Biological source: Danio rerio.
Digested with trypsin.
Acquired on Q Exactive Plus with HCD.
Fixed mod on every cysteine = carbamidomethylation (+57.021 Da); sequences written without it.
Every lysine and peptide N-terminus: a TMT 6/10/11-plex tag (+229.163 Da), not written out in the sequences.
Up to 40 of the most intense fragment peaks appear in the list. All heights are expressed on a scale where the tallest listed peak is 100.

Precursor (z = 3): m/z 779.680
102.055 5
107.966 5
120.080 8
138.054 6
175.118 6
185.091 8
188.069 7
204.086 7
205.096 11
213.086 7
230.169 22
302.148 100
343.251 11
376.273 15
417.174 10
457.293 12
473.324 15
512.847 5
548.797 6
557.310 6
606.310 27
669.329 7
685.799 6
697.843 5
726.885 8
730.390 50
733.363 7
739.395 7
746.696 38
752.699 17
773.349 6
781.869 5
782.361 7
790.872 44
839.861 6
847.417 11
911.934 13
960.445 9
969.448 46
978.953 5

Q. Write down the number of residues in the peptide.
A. The peptide is 18 residues long.

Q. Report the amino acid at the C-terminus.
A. Tryptophan, W.

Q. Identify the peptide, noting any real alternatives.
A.
1. LNPQREEDGS[Phospho]GADLEDPW | 99%

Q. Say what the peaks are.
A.
  205.096 y1
  302.148 y2
  417.174 y3
  343.251 b1
  457.293 b2
  548.797 b7^2+
  606.310 b8^2+
  839.861 b13^2+
  669.329 b10-H3PO4^2+
  697.843 b11-H3PO4^2+
  733.363 b12-H3PO4^2+
  773.349 b12-H2O^2+
  790.872 b13-H3PO4^2+
  847.417 b14-H3PO4^2+
  911.934 b15-H3PO4^2+
  969.448 b16-H3PO4^2+
  185.091 int(DP-CO)
  213.086 int(DP)
  102.055 imm E
  230.169 intact tag

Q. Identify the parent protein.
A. Protein phosphatase 1B (ppm1ba, Q68FN4), residues 373 to 390.